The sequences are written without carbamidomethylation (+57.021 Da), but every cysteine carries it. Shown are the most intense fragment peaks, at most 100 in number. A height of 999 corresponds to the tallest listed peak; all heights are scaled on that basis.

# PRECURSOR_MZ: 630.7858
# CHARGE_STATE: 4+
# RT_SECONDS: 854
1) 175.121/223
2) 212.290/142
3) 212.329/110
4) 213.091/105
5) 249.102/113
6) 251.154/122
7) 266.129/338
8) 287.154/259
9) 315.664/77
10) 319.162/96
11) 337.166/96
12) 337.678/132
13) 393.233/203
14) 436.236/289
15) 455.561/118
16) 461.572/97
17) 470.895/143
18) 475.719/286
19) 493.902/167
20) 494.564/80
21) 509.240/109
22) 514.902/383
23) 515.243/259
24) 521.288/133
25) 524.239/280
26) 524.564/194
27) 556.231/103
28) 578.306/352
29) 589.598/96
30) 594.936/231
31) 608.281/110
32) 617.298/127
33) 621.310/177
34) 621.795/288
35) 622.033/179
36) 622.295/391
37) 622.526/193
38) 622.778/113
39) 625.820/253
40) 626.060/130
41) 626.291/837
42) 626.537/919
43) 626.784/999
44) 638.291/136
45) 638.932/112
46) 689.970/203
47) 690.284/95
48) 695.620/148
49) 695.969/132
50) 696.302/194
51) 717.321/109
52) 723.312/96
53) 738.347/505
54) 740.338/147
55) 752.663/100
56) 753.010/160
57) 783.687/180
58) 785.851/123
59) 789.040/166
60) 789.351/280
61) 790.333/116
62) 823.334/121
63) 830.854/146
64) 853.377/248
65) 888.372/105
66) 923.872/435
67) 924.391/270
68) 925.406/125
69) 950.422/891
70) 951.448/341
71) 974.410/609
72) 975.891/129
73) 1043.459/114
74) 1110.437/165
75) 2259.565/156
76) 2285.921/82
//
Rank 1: HQAVHTADRPHCCPDCGQAFR (99%)
Modified residues: only the fixed ones
Chemical formula: C102H154N38O32S3
Calculated monoisotopic mass: 2519.0753 Da
Intensity explained: 56%
Backbone bonds with an ion: 16 of 20
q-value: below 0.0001
Source protein: Zinc finger protein 316 (ZNF316, A6NFI3)
Location: 475-495
Measured neutral mass: 2519.114 Da
Peaks accounted for:
175.121 y1
249.102 b2-NH3
266.129 b2
287.154 b5^2+
337.166 b3
337.678 b6^2+
393.233 y3
436.236 b4
470.895 b12^3+
475.719 y8^2+
521.288 y4
524.239 b13^3+
578.306 y5
594.936 b15^3+
617.298 b11-NH3^2+
625.820 b11^2+
626.291 precursor-H2O^4+
626.537 precursor-NH3^4+
626.784 precursor-NH3^4+ iso1
695.620 y17^3+
738.347 y6
785.851 b13^2+
830.854 y13^2+
853.377 y7
888.372 y14^2+
923.872 y15^2+
950.422 y8
974.410 y16^2+
1110.437 y9

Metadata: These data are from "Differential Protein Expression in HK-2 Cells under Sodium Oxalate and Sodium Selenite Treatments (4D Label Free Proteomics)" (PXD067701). The material is from Homo sapiens. Experimental condition: strain: HK-2; material: cells. Cleaved with trypsin. Acquired on Q Exactive with HCD.